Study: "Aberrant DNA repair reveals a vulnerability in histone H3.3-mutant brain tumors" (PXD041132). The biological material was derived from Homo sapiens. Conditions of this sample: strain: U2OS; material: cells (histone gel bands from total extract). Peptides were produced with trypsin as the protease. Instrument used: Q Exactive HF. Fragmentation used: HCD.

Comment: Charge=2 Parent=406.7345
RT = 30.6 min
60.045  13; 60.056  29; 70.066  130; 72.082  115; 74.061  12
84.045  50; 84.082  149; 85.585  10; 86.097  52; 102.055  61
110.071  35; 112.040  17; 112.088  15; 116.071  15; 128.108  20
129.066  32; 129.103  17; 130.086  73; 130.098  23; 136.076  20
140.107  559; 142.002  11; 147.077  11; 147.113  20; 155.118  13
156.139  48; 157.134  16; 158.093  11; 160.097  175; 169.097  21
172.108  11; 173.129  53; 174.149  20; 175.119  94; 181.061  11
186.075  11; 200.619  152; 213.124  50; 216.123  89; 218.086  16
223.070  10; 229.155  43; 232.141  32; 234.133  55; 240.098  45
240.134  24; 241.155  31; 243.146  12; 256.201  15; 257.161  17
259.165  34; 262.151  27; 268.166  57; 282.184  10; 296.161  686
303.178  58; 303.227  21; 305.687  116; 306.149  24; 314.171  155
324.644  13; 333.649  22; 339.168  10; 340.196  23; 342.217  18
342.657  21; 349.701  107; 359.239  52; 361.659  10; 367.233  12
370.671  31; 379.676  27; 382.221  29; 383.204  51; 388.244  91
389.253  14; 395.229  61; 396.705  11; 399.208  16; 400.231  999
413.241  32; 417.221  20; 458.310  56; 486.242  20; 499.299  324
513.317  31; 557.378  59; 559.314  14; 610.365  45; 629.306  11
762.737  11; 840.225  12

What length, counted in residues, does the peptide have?
Peptide length = 7 residues.

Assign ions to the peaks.
175.119 is y1; 232.141 is y2; 303.178 is y3; 400.231 is y4; 200.619 is y4++; 499.299 is y5; 342.217 is y6++; 314.171 is b2; 413.241 is b3; 158.093 is y1-NH3; 382.221 is y4-H2O; 383.204 is y4-NH3; 296.161 is b2-H2O; 395.229 is b3-H2O; 102.055 is a1; 129.066 is int(AG); 169.097 is int(PA); 268.166 is int(VPA); 70.066 is imm. P; 72.082 is imm. V; 84.045 is imm. E-H2O; 112.088 is imm. R-NH3

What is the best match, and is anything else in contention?
EK(prop)VPAGR, probability 0.90

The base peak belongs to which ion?
The ion observed at m/z 400.231 is y4. It represents the last 4 residues (PAGR), charge 1+.

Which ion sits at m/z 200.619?
Identity of m/z 200.619: y4++ - the last 4 residues (PAGR), charge 2+.

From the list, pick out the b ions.
b2 and b3.